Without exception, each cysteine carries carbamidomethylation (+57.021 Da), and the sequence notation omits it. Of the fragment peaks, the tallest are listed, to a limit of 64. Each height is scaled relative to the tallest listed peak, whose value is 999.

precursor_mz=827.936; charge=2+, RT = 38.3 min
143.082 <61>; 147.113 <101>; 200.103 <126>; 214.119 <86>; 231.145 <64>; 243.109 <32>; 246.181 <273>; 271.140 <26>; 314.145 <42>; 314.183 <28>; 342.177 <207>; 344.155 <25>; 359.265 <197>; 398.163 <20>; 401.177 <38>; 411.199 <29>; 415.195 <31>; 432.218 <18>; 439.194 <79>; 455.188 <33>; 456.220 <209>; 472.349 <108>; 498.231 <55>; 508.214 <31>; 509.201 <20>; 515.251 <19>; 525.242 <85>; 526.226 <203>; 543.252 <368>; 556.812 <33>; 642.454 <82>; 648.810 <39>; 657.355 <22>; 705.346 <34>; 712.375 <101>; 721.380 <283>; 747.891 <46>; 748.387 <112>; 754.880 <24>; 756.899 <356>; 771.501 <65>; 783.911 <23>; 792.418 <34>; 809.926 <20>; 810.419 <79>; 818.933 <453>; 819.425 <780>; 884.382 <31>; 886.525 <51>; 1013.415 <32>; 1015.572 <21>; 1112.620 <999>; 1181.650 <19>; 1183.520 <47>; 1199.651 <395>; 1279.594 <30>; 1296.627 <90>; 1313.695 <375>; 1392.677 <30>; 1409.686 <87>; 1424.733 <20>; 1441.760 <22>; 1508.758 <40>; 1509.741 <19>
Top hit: AAAQNSPEDEGLLIVK
Conf.: very high
Mods: none
Formula: C71H119N19O26
Calculated mass: 1653.8574 Da
Neutral mass: 1653.857 Da
Explained peaks: b2 = 143.082; y1 = 147.113; int(AQ) = 200.103; b3 = 214.119; int(QN) = 243.109; y2 = 246.181; int(AAQ) = 271.140; int(AQN) = 314.145; a4 = 314.183; b4 = 342.177; y3 = 359.265; int(AQNS) = 401.177; b5-17 = 439.194; b5 = 456.220; y4 = 472.349; b6-18 = 525.242; b6-17 = 526.226; b6 = 543.252; y10^2+ = 556.812; y6 = 642.454; y12^2+ = 657.355; y13-18^2+ = 712.375; y13^2+ = 721.380; y14-18^2+ = 747.891; y14-17^2+ = 748.387; y14^2+ = 756.899; y7 = 771.501; y15-17^2+ = 783.911; y15^2+ = 792.418; prec-18^2+ = 818.933; prec-17^2+ = 819.425; b9 = 884.382; y8 = 886.525; b10 = 1013.415; y9 = 1015.572; y10 = 1112.620; y11-18 = 1181.650; b12 = 1183.520; y11 = 1199.651; y12 = 1313.695; b14-17 = 1392.677; b14 = 1409.686; y13-17 = 1424.733; y13 = 1441.760; b15 = 1508.758

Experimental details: Recorded for this sample: run type: standard. Note that fragmentation was by HCD. Source: synthetic peptides.